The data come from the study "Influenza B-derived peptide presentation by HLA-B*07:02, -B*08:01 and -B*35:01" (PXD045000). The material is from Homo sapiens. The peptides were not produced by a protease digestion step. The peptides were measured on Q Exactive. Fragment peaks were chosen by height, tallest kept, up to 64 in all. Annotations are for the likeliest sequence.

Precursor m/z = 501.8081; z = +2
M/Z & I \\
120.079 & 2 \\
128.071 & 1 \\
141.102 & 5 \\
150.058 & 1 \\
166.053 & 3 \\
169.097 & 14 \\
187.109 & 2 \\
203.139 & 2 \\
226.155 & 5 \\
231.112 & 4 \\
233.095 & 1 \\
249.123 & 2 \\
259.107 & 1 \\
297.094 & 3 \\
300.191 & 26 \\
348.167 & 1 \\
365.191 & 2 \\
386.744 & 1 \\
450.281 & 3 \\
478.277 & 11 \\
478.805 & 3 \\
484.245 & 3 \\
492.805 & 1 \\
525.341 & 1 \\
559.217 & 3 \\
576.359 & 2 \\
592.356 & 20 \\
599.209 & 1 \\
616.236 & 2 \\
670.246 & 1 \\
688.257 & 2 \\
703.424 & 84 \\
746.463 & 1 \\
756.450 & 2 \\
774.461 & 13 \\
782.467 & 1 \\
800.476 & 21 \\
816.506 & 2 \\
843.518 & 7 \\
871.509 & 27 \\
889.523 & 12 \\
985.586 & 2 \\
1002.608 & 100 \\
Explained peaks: y_2 +AL 203.139, y_3 +P 300.191, y_5 +PK 525.341, b_3 +[Gln->pyro-Glu]-QPR 365.191, b_4 +L 478.277, b_6 +PK 703.424, b_7 +P 800.476, b_8 +A 871.509, b_3-NH3 348.167, b_7-H2O 782.467, a_4 450.281, a_8 843.518, parent-H2O++ 492.805, parent 1002.608, internal PA-CO 141.102, internal PA 169.097, internal PK 226.155
Leading candidate: [Gln->pyro-Glu]-QPRLPKPAL [very high]
Modified residues: cyclisation to pyroglutamate on the N-terminus | Formula: C47H79N13O11 | Theoretical neutral mass: 1001.6022 Da | Share of listed intensity explained: 78% | Bond coverage: 5 of 8 | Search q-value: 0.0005 | Protein match: Putative uncharacterized protein CXorf42 (NKAPP1, Q8N9T2) | Location: 65-73 | Protein's organism: Homo sapiens | Observed mass: 1001.602 Da | Residues the ladder does not order: Q1-R3, P5-K6